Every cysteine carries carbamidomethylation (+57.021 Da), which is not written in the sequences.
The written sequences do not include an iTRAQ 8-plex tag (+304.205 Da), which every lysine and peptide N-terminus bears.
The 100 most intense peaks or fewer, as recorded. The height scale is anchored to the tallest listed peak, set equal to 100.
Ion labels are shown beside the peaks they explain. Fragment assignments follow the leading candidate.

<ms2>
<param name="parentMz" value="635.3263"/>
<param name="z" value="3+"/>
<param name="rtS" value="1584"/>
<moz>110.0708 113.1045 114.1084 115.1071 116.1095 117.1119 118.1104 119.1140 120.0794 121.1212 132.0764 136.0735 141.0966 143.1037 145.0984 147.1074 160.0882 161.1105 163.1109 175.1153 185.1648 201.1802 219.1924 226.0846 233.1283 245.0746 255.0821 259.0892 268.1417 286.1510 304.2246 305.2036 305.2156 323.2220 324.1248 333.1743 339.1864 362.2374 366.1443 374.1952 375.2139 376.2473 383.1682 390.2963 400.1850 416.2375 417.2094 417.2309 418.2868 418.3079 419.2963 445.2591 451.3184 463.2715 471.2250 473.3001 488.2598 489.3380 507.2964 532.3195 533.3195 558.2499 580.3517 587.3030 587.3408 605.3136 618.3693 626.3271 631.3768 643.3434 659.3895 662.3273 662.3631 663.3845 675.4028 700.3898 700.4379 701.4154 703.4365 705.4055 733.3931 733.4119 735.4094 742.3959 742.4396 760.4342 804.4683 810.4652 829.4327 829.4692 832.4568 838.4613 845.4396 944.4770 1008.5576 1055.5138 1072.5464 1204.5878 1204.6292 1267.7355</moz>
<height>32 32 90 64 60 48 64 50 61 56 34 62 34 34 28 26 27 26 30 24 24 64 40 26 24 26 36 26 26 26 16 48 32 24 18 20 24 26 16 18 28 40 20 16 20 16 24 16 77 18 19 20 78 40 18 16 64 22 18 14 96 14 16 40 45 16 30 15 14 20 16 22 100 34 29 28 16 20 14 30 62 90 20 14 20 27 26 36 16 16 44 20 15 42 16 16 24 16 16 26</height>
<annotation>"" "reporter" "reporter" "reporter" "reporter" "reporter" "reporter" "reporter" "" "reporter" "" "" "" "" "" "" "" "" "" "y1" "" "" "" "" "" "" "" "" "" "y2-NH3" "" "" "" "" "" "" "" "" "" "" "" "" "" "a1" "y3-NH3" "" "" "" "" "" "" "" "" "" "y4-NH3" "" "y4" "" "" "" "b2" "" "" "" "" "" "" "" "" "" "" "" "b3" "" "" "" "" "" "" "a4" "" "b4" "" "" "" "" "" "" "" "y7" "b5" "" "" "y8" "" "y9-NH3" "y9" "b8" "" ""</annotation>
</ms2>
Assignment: LDEAVQDEIVANQR
Confidence: 99%
Modified residues: only the fixed ones
Error: -20.1 ppm
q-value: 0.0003
Protein match: UDP-glucose:glycoprotein glucosyltransferase (Ahy_A10g050686, A0A445BA60)
Location: 401-414
Organism: Arachis hypogaea
Observed mass: 1902.957 Da
Residues the ladder does not order: L1-D2, I9-V10, A11-Q13

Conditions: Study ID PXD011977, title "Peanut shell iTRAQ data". The biological material was derived from Arachis hypogaea. Conditions of this sample: run type: fraction series; material: shell; extract: high-pH reversed-phase peptide fraction; itraq channels: mixed treatment conditions. Digestion: trypsin. The mass spectrometer was TripleTOF 5600.